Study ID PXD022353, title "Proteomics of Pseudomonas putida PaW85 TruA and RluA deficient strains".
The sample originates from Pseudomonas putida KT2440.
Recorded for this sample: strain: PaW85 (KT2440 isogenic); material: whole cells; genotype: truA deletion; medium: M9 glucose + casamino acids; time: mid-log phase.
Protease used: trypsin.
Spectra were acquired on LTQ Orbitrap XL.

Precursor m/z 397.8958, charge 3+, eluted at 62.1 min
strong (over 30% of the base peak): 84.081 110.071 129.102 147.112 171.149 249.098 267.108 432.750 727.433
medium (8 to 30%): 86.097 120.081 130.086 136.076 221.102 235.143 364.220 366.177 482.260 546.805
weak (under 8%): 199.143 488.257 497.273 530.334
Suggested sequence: VVEHPAAELVK
Assignment confidence: confident, 99%
Not ruled out: none close
Precursor mass error: -0.3 ppm
Protein match: Glycerophosphoryl diester phosphodiesterase (ugpQ, Q88KY7)
Measured neutral mass: 1190.666 Da
Order not fixed by the main ion series: P5-V10
Identified fragments:
84.081 → imm. K-NH3
86.097 → imm. L/I
110.071 → imm. H
129.102 → y1-H2O
130.086 → y1-NH3
147.112 → y1
171.149 → a2
199.143 → b2
249.098 → internal-EH-H2O
267.108 → internal-EH
364.220 → y7²⁺
366.177 → internal-VEH
432.750 → y8²⁺
482.260 → internal-PAAEL
497.273 → y9²⁺
546.805 → y10²⁺
727.433 → y7